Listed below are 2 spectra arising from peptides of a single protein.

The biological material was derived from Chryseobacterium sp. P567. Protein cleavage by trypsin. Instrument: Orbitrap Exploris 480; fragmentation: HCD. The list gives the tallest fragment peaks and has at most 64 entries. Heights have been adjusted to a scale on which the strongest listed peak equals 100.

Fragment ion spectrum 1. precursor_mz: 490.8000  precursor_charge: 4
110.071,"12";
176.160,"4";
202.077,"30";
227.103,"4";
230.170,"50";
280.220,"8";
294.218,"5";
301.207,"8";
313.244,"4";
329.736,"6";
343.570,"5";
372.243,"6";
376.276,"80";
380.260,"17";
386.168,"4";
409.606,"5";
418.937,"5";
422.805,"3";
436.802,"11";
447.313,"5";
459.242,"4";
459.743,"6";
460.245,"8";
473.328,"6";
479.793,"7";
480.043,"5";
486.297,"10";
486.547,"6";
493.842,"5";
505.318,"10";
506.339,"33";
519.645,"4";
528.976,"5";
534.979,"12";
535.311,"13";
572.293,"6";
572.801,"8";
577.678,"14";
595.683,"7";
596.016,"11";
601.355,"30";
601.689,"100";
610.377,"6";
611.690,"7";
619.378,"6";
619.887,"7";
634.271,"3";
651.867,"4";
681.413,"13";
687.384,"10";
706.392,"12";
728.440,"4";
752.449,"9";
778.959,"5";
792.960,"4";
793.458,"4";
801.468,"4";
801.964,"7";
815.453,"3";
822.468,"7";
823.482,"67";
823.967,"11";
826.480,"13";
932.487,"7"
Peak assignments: 376.276 is y1 +K[+229.1629], 505.318 is y2 +E, 706.392 is y4 +SN, 932.487 is y6 +PE, 651.867 is y9²⁺ +TIR, 687.384 is y10²⁺ +A, 294.218 is b1²⁺ +[+229.1629]-K[+229.1629], 329.736 is b2²⁺ +A, 380.260 is b3²⁺ +T, 436.802 is b4²⁺ +I, 343.570 is b5³⁺ +R, 418.937 is b7³⁺ +PE, 728.440 is b9²⁺ +SN, 792.960 is b10²⁺ +E, 528.976 is b10³⁺, 601.355 is y3-H2O, 506.339 is b5-NH3²⁺, 486.297 is p-H2O⁴⁺, 486.547 is p-NH3⁴⁺, 230.170 is tag ion, 793.458 is b10²⁺ 13C
Candidate: [+229.1629]-K[+229.1629]ATIRPESNEK[+229.1629]
Confidence: 99%

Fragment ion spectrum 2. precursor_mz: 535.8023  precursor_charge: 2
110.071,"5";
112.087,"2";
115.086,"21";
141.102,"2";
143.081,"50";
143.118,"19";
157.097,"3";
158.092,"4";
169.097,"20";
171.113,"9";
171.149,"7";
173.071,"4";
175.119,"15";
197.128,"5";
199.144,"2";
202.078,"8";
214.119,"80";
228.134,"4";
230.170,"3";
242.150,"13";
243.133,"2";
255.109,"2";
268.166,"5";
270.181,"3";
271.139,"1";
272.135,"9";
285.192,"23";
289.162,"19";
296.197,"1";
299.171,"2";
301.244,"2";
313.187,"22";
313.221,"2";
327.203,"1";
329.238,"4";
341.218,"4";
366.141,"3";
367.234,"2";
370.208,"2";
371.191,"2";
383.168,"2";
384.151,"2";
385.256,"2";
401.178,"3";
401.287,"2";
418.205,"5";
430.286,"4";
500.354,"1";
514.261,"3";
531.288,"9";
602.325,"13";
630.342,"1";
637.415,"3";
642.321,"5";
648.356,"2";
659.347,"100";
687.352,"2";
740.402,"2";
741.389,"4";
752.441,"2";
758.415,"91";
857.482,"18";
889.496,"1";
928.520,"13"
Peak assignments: 175.119 is y1 +R, 289.162 is y2 +N, 418.205 is y3 +E, 531.288 is y4 +L, 602.325 is y5 +A, 659.347 is y6 +G, 758.415 is y7 +V, 857.482 is y8 +V, 928.520 is y9 +A, 143.081 is b2 +AA, 214.119 is b3 +A, 313.187 is b4 +V, 158.092 is y1-NH3, 272.135 is y2-NH3, 401.178 is y3-NH3, 514.261 is y4-NH3, 642.321 is y6-NH3, 740.402 is y7-H2O, 741.389 is y7-NH3, 115.086 is a2, 285.192 is a4, 143.118 is internal-AV-CO, 157.097 is internal-VG, 171.113 is internal-AV, 171.149 is internal-VV-CO, 199.144 is internal-VV, 228.134 is internal-VGA, 242.150 is internal-AAV, 243.133 is internal-LE, 270.181 is internal-AVV, 327.203 is internal-AVVG, 341.218 is internal-AAVV, 371.191 is internal-GALE, 112.087 is imm(R-NH3)
Candidate: AAAVVGALENR
Confidence: 99%

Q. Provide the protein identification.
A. OmpA family protein (EU348_05920, A0A411DK54, Chryseobacterium indologenes).

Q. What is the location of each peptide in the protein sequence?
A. KATIRPESNEK (379-389), AAAVVGALENR (427-437).

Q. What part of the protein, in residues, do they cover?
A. The protein has 508 residues and they cover 22 of them (4%).